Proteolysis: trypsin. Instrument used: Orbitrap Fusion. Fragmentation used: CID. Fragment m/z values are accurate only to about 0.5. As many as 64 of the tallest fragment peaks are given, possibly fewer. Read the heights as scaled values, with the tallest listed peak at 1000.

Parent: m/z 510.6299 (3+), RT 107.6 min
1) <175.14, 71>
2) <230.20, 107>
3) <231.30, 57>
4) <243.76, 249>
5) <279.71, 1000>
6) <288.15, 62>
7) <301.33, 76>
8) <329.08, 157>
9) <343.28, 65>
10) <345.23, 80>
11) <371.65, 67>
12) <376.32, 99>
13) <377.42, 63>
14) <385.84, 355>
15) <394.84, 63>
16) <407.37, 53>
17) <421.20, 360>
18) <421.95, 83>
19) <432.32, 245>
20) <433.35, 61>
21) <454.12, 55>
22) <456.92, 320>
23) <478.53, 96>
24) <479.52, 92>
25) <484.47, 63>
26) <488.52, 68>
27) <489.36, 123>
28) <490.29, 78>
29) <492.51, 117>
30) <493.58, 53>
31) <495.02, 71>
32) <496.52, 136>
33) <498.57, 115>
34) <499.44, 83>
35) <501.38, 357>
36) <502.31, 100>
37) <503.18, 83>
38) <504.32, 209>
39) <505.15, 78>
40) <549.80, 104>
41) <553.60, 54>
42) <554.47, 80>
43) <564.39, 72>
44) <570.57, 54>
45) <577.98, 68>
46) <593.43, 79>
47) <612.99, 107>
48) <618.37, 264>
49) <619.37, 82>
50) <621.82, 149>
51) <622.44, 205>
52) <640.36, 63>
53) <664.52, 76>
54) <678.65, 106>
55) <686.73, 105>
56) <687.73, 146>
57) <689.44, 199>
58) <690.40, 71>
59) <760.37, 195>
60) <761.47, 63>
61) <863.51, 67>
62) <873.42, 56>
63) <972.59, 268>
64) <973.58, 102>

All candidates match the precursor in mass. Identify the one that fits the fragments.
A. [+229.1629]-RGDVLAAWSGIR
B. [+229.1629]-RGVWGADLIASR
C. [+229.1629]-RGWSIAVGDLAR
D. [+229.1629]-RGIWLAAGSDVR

Best fit: A

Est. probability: 99%
Ion assignments:
- y1, 175.14
- y2, 288.15
- y3, 345.23
- y4, 432.32
- y5, 618.37
- y6, 689.44
- y7, 760.37
- y8, 873.42
- y9, 972.59
- b3(2+), 279.71
- b5(2+), 385.84
- b6(2+), 421.20
- b7(2+), 456.92
- b8(2+), 549.80
- b9(2+), 593.43
- b10(2+), 621.82
- b11(2+), 678.65
- b4-NH3, 640.36
- b10-H2O(2+), 612.99
- y4 13C, 433.35
- y5 13C, 619.37
- y6 13C, 690.40
- y7 13C, 761.47
- y9 13C, 973.58